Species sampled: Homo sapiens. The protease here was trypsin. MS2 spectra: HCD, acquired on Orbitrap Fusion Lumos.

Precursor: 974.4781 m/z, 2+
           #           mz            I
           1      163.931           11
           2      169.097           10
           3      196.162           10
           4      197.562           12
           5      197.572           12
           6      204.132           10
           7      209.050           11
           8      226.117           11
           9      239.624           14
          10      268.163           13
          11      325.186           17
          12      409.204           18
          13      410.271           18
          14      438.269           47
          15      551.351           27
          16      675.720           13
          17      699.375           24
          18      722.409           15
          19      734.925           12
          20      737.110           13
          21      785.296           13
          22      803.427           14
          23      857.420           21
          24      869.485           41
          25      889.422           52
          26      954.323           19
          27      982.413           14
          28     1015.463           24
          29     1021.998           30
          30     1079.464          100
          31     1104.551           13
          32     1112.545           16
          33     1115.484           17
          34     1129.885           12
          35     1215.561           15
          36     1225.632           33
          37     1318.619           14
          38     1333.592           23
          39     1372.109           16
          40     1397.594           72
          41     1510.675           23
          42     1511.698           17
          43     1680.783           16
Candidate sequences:
1. (+57.02)-LPGLLGNFPGPFEEEM(+15.99)K, probability 80%
Fragment ions: 982.413 [y8], 1079.464 [y9], 1397.594 [y12], 1510.675 [y13], 1680.783 [y15], 889.422 [y16²⁺], 268.163 [b2], 325.186 [b3], 438.269 [b4], 551.351 [b5], 722.409 [b7], 869.485 [b8], 1015.463 [y9-CH4SO], 1333.592 [y12-CH4SO], 857.420 [y16-CH4SO²⁺], 410.271 [a4]